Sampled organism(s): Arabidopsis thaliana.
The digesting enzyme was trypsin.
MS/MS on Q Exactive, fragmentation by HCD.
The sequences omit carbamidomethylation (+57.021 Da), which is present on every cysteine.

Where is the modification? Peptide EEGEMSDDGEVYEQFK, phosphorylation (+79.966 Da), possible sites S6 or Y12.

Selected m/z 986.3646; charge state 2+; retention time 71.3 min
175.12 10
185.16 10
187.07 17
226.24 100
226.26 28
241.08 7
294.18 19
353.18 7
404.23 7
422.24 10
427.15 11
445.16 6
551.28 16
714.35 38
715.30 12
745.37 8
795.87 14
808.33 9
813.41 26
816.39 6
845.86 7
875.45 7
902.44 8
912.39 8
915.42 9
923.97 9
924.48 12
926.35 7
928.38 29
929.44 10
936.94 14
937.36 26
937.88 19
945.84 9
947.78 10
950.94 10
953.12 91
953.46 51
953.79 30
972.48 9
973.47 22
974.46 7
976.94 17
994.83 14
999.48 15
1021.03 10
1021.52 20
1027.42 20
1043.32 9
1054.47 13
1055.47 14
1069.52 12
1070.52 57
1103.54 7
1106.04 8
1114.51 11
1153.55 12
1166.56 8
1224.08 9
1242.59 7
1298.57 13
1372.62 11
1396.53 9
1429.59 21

A modification at S6 accounts for y(5) at 714.35, y(6) at 813.41 and y(8) at 999.48, whereas one at Y12 does not. With the modification at S6, the peptide reads EEGEMS[+79.9663]DDGEVYEQFK.

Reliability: almost certain, 99%
Fragment ions:
m/z 714.35: y(5)
m/z 813.41: y(6)
m/z 1429.59: y(12)-H3PO4
m/z 294.18: y(2)
m/z 551.28: y(4)
m/z 999.48: y(8)
m/z 715.30: y(12)-H3PO4++
m/z 427.15: b(4)-H2O
m/z 1114.51: y(9)
m/z 422.24: y(3)
m/z 1396.53: y(11)
m/z 808.33: y(14)-H3PO4++
m/z 241.08: b(2)-H2O
m/z 404.23: y(3)-H2O
m/z 445.16: b(4)